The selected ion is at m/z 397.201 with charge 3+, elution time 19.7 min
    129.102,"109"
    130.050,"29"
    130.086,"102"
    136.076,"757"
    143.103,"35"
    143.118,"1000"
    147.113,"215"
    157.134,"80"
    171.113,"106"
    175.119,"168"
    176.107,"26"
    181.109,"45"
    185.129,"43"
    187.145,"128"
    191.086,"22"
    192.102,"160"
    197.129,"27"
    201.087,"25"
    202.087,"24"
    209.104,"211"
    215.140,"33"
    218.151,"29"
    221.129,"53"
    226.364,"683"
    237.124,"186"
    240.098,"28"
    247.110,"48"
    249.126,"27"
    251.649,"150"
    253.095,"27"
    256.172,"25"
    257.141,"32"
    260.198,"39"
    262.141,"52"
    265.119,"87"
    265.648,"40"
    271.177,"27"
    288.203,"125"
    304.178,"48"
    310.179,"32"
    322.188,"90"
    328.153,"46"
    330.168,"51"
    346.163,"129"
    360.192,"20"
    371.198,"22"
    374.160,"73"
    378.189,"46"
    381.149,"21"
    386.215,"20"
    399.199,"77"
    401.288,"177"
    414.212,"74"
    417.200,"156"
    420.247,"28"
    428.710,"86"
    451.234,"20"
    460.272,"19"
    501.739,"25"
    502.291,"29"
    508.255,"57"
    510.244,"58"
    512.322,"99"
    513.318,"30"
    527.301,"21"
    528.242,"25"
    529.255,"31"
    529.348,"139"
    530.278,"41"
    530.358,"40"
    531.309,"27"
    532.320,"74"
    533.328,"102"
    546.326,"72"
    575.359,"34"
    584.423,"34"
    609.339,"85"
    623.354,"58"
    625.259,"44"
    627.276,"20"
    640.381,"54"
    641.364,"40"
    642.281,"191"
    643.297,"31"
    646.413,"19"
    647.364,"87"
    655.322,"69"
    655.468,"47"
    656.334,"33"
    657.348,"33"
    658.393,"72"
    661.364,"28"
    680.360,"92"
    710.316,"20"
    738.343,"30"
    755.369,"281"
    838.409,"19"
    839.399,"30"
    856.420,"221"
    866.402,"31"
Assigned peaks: [(147.113, "y1 +K"), (262.141, "y2 +D"), (399.199, "y3 +H"), (528.242, "y4 +E"), (642.281, "y5 +N"), (755.369, "y6 +L"), (378.189, "y6++"), (856.420, "y7 +T"), (428.710, "y7++"), (510.244, "y8++ +Y"), (171.113, "b2 +GI"), (129.102, "y1-H2O"), (130.086, "y1-NH3"), (625.259, "y5-NH3"), (738.343, "y6-NH3"), (838.409, "y7-H2O"), (143.118, "a2"), (381.149, "internal-NEH"), (136.076, "imm. Y")]
Peptide call: GIYTLNEHDK, probability 99%
Explained intensity: 39%
Protein match: Protein FAM83B (FAM83B, Q5T0W9)
Protein positions: 341-350
Neutral mass: 1188.581 Da
Residues whose order the peaks leave open: G1-I2
Probable co-eluting peptide: AHHALEQLIR, charge 3, m/z 396.56; its peaks: y1 175.119, b2 209.104, y2 288.203, b3 346.163, y3 401.288, b4 417.200, y4 529.348, y5 658.393

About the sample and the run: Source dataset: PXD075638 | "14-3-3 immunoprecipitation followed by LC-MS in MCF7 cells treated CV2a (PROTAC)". The analysed material came from Homo sapiens. Conditions of this sample: strain: MCF7; material: cells; extract: pan-14-3-3 immunoprecipitation. The proteins had been digested by trypsin. The spectra come from Orbitrap Exploris 480, and fragmentation was by HCD.